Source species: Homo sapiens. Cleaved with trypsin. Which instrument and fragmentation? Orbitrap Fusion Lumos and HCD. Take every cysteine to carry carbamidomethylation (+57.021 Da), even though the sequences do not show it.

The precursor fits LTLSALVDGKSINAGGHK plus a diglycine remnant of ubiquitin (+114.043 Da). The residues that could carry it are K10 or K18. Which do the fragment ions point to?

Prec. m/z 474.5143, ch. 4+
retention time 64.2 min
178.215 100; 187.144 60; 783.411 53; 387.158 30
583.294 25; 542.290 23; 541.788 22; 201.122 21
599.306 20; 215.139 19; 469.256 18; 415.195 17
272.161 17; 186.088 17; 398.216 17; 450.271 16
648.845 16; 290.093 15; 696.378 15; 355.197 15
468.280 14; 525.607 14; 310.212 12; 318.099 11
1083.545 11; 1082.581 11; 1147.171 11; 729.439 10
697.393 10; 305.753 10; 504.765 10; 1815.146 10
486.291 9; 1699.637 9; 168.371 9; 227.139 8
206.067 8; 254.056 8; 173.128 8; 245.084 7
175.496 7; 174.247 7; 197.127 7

On the basis of y(5) at 469.256 and y(8) at 783.411, the site that fits is K10, not K18. K10 bears the modification, and the peptide is LTLSALVDGK(gg)SINAGGHK.

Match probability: 0.99
Peak labels: 173.128 (int(LS-CO)) | 186.088 (int(NA)) | 187.144 (a(2)) | 197.127 (b(2)-H2O) | 201.122 (int(LS)) | 215.139 (b(2)) | 272.161 (int(LSA)) | 310.212 (b(3)-H2O) | 398.216 (y(4)) | 415.195 (int(DGK(gg))) | 468.280 (b(5)-H2O) | 469.256 (y(5)) | 486.291 (b(5)) | 504.765 (y(9)-NH3++) | 541.788 (y(10)++) | 542.290 (y(10)++ 13C) | 583.294 (y(6)) | 599.306 (y(11)++) | 648.845 (y(12)++) | 696.378 (y(7)) | 783.411 (y(8)) | 1082.581 (y(10))